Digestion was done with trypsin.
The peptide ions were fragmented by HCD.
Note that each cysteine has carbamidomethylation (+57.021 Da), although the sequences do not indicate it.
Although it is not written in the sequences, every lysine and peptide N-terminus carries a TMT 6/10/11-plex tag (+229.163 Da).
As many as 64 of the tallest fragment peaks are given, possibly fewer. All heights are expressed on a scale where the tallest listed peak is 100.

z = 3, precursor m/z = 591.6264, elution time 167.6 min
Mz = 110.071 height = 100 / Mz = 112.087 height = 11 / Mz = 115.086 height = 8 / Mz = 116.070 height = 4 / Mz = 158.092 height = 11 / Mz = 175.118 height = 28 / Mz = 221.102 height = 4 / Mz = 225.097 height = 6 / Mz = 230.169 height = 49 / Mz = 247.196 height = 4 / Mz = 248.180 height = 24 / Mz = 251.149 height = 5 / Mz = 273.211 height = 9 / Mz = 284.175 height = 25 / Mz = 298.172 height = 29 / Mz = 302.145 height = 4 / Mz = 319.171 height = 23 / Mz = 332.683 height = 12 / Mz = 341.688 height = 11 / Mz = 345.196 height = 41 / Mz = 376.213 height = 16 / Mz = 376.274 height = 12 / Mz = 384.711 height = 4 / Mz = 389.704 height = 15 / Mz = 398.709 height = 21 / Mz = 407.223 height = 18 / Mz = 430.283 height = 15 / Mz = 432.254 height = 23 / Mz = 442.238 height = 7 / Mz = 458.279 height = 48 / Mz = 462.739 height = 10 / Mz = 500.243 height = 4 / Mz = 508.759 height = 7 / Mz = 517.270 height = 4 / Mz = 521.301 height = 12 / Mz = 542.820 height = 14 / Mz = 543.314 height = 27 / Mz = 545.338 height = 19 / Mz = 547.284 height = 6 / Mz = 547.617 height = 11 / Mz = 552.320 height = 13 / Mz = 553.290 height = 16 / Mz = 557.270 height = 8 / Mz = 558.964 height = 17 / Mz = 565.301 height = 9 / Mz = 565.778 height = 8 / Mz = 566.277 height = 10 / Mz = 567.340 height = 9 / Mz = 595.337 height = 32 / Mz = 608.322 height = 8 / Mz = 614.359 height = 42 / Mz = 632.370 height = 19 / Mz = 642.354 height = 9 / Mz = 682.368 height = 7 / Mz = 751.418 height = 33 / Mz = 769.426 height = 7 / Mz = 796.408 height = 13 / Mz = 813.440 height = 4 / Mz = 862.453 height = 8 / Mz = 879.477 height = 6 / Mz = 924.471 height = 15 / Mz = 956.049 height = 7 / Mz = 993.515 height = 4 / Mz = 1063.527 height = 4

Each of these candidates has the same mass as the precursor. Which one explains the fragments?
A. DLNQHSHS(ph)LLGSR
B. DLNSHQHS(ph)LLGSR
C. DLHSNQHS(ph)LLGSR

Option: C; peptide: DLHSNQHS(ph)LLGSR.

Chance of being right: 0.99
Peak labels:
* 110.071 = Imm-H
* 112.087 = Imm-R-NH3
* 158.092 = y1-NH3
* 175.118 = y1
* 225.097 = internal HS
* 230.169 = cleaved tag
* 251.149 = internal LH
* 298.172 = b3++
* 302.145 = y3-NH3
* 319.171 = y3
* 332.683 = b4-H2O++
* 341.688 = b4++
* 345.196 = b1
* 376.213 = y7-H3PO4++
* 389.704 = b5-H2O++
* 398.709 = b5++
* 430.283 = a2
* 432.254 = y4
* 458.279 = b2
* 462.739 = b6++
* 545.338 = y5
* 558.964 = prec-H3PO4+++
* 565.778 = b8-H3PO4++
* 566.277 = b8-H3PO4++ isotope
* 567.340 = a3
* 595.337 = b3
* 614.359 = y6-H3PO4
* 682.368 = b4
* 751.418 = y7-H3PO4
* 796.408 = b5
* 879.477 = y8-H3PO4
* 924.471 = b6
* 993.515 = y9-H3PO4